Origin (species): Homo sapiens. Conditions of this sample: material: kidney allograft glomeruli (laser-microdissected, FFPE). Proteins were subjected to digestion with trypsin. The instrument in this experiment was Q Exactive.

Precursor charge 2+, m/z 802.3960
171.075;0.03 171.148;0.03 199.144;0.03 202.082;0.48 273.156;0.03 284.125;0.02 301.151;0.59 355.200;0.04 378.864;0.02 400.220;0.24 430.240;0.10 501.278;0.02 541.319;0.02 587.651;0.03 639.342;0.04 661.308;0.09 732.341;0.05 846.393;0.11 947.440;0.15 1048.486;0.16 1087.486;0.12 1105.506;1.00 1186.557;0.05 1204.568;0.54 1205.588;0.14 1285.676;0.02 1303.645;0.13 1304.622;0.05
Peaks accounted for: 171.148: int(VV-CO), 199.144: int(VV), 202.082: b2, 273.156: a3, 284.125: b3-NH3, 301.151: b3, 400.220: b4, 430.240: y4, 501.278: y5, 639.342: b7-H2O, 661.308: y6, 732.341: y7, 846.393: y8, 947.440: y9, 1048.486: y10, 1087.486: y11-H2O, 1105.506: y11, 1186.557: y12-H2O, 1204.568: y12, 1303.645: y13
Putative peptide: SNVVVGTTNAC[Carbamidomethyl]APSAR (0.99)
Mods: carbamidomethylation on C11
Monoisotopic mass: 1602.7784 Da
Mass error: -0.6 ppm
Explained intensity: 92%
Cleavages seen: 11 of 15
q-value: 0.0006
Protein: Keratin, type II cuticular Hb6 (KRT86, O43790)
Measured neutral mass: 1602.777 Da
Order taken from the database: S1-N2, P13-R16